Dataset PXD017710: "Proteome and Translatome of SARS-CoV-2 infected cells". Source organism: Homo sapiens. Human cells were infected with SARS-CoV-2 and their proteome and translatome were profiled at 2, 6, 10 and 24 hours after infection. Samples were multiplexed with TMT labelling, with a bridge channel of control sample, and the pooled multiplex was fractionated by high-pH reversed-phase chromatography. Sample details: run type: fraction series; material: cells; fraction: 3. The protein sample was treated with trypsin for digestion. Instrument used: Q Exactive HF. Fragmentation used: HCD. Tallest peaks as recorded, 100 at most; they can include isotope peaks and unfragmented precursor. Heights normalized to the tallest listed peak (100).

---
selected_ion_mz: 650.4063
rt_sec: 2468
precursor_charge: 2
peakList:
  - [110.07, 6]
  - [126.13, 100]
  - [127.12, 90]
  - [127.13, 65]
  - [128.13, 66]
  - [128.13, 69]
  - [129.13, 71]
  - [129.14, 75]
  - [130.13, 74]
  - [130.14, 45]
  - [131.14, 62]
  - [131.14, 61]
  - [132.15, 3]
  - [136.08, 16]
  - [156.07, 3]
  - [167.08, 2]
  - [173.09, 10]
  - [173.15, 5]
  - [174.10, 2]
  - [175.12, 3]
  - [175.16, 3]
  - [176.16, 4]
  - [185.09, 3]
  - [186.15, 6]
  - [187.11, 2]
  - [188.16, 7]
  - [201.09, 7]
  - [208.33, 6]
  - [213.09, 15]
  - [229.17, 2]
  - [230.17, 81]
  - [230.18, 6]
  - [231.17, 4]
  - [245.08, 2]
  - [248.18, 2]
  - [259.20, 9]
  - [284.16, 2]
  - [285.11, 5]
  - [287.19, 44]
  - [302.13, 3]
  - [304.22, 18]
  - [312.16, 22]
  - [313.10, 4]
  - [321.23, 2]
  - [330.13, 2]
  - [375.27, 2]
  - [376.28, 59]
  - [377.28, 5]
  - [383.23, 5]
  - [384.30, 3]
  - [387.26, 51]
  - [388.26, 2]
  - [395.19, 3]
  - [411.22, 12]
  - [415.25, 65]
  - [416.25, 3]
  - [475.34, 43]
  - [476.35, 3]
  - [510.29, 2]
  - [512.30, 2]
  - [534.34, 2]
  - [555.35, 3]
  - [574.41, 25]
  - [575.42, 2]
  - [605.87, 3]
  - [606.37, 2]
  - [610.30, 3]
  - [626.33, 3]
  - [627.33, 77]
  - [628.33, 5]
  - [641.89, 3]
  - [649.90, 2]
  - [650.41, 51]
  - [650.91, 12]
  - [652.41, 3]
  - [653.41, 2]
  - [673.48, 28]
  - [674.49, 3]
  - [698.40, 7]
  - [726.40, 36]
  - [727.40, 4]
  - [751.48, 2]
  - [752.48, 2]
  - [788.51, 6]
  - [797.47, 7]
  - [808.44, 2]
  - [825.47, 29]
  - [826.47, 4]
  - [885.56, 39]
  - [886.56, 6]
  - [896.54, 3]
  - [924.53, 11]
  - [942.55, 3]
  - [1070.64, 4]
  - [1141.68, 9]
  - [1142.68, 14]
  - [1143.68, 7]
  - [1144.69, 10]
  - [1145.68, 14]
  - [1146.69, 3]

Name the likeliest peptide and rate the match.
[TMT6plex]-GQPDVVVK[TMT6plex] [secure]

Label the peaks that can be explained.
126.13 tag reporter, 127.12 tag reporter, 127.13 tag reporter, 128.13 tag reporter, 128.13 tag reporter, 129.13 tag reporter, 129.14 tag reporter, 130.13 tag reporter, 130.14 tag reporter, 131.14 tag reporter, 131.14 tag reporter, 132.15 tag reporter isotope, 185.09 internal-PD-CO, 213.09 internal-PD, 230.17 whole tag, 231.17 whole tag isotope, 259.20 a1+, 287.19 b1+, 312.16 internal-PDV, 376.28 y1+, 377.28 y1+ isotope, 387.26 a2+, 388.26 a2+ isotope, 411.22 internal-PDVV, 415.25 b2+, 416.25 b2+ isotope, 475.34 y2+, 476.35 y2+ isotope, 510.29 internal-PDVVV, 512.30 b3+, 574.41 y3+, 575.42 y3+ isotope, 610.30 b4-NH3+, 627.33 b4+, 628.33 b4+ isotope, 641.89 precursor-NH3++, 650.41 precursor++, 650.91 precursor++ isotope, 673.48 y4+, 674.49 y4+ isotope, 698.40 a5+, 726.40 b5+, 727.40 b5+ isotope, 788.51 y5+, 797.47 a6+, 808.44 b6-NH3+, 825.47 b6+, 826.47 b6+ isotope, 885.56 y6+, 886.56 y6+ isotope, 896.54 a7+, 924.53 b7+

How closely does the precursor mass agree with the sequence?
A theoretical m/z of 650.4055 puts the error at +1.3 ppm.

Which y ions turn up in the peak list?
y1, y2, y3, y4, y5 and y6.

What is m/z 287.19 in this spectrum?
The ion at m/z 287.19 is b1+, corresponding to the first residue (G), charge 1+.